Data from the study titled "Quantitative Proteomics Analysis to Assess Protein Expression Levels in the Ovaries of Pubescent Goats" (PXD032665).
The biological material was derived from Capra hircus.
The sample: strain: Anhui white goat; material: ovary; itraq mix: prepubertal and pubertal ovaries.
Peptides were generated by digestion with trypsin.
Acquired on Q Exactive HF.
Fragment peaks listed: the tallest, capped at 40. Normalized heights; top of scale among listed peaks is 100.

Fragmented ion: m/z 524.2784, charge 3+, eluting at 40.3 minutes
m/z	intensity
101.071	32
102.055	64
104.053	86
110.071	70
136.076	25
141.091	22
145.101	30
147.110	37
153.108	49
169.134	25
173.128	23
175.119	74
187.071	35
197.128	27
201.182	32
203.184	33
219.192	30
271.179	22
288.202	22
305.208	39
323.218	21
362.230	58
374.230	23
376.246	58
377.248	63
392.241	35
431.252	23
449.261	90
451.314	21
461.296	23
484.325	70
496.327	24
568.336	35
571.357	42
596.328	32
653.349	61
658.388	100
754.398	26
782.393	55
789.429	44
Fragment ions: y6 658.388; b2 449.261; imm(M) 104.053; y1 175.119; y4 484.325; imm(E) 102.055; b4 653.349; b5 782.393; y7 789.429; y5 571.357; internal-GE 187.071; b1 392.241; a3 568.336; b3 596.328; internal-PV 197.128; a5 754.398; internal-PV-28 169.134; b2-18 431.252; y2-17 271.179; y2 288.202
Top candidate: (+304.21)-SGFGEMSSPVIR - secure
PTMs: an iTRAQ 8-plex tag on the N-terminus
Chemical formula: C61[13C]7H111N18[15N]O21S
Precursor mass error: +0.4 ppm
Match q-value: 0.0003
Observed mass: 1569.813 Da
Order not shown by the fragments: P9-V10